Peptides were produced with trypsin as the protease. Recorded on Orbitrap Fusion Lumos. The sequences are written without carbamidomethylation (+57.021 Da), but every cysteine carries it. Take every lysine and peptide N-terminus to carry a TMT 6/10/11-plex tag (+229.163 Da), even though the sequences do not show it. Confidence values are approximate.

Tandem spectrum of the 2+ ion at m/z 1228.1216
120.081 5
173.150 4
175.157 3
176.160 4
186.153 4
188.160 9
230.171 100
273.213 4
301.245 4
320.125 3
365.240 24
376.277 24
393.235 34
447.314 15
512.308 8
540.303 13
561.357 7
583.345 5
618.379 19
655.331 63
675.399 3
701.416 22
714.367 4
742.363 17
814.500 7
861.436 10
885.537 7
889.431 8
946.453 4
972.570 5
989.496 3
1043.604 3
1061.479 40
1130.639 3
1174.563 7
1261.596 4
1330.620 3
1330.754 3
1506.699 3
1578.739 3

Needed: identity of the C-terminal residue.
K, that is, lysine.

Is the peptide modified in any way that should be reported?
Yes. Modification entry: oxidation on M15.

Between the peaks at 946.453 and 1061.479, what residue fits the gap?
The peaks are 115.026 apart, matching aspartate (D) with residue mass 115.027.

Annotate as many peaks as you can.
  376.277 y1
  447.314 y2
  561.357 y3
  618.379 y4
  393.235 b1
  540.303 b2
  655.331 b3
  742.363 b4
  889.431 b5
  946.453 b6
  1061.479 b7
  1174.563 b8
  1261.596 b9
  1506.699 b12
  701.416 y5-CH4SO
  814.500 y6-CH4SO
  885.537 y7-CH4SO
  972.570 y8-CH4SO
  1043.604 y9-CH4SO
  1130.639 y10-CH4SO
  1330.754 y12-CH4SO
  1330.620 b10-H2O
  365.240 a1
  512.308 a2
  714.367 a4
  861.436 a5
  320.125 internal FGD
  120.081 imm. F
  230.171 whole tag

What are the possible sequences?
YFDSFGDLSSASAIM[Oxidation]GNAK (high)